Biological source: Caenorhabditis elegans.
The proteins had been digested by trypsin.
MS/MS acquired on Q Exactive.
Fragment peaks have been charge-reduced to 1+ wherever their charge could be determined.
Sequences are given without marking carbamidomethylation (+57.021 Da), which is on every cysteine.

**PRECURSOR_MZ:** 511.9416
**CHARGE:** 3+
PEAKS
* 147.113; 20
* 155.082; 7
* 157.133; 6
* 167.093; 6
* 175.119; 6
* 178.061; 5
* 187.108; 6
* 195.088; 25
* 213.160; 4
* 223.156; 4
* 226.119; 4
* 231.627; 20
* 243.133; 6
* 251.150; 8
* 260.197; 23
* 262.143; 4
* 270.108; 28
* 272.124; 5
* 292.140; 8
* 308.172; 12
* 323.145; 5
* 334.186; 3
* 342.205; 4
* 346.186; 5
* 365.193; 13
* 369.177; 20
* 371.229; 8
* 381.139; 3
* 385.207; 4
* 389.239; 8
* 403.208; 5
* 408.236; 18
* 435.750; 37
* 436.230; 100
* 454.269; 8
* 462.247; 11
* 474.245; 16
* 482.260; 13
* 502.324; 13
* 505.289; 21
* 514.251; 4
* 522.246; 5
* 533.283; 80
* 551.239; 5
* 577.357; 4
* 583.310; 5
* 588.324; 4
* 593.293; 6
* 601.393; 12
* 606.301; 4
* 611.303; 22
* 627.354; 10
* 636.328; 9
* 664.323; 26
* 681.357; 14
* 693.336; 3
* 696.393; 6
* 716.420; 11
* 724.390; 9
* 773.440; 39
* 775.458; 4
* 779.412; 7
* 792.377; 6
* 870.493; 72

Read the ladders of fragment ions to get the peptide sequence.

Precursor record: m/z 511.9416 | charge 3+ | neutral mass 1532.803 Da.

Stepping through the y ions from the C-terminus, beginning from water plus a proton (19.018):
y1 147.113: +128.095 = K
y2 260.197: +113.084 = L/I
y3 389.239: +129.042 = E
y4 502.324: +113.085 = L/I
y5 601.393: +99.069 = V
y6 716.420: +115.027 = D
y7 773.440: +57.020 = G
y8 870.493: +97.053 = P
What is left from the last y ion to MH+: 663.32 = a stretch of undetermined residues

Reading the b ions from the N-terminus, with a proton (1.007) as the start:
b2 195.088: +194.081 = a gap that could be G + H
b3 308.172: +113.084 = L/I
b4 365.193: +57.021 = G
b5 436.230: +71.037 = A
b6 533.283: +97.053 = P
b7 664.323: +131.040 = M

Combined: {194.081}LGAPMPGDVLELK. These steps give only the mass of each gap. Any L could be I.

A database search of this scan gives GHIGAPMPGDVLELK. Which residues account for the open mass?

The gap of 194.081 is GH, calculated 194.080.
Its calculated mass is 1532.802 Da, and the precursor gives 1532.803.

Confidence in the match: 99%
Fragment assignments:
  147.113 y(1)
  155.082 internal-PG
  167.093 a(2)
  195.088 b(2)
  213.160 internal-VL
  223.156 internal-HI-CO
  226.119 internal-GAP
  243.133 internal-LE
  251.150 internal-HI
  260.197 y(2)
  270.108 internal-PGD
  272.124 internal-GDV
  308.172 b(3)
  342.205 internal-VLE
  365.193 b(4)
  369.177 internal-PGDV
  371.229 y(3)-H2O
  385.207 internal-GDVL
  389.239 y(3)
  408.236 a(5)
  435.750 y(8)++
  436.230 b(5)
  482.260 internal-PGDVL
  502.324 y(4)
  505.289 a(6)
  533.283 b(6)
  601.393 y(5)
  611.303 internal-PGDVLE
  636.328 a(7)
  664.323 b(7)
  716.420 y(6)
  773.440 y(7)
  870.493 y(8)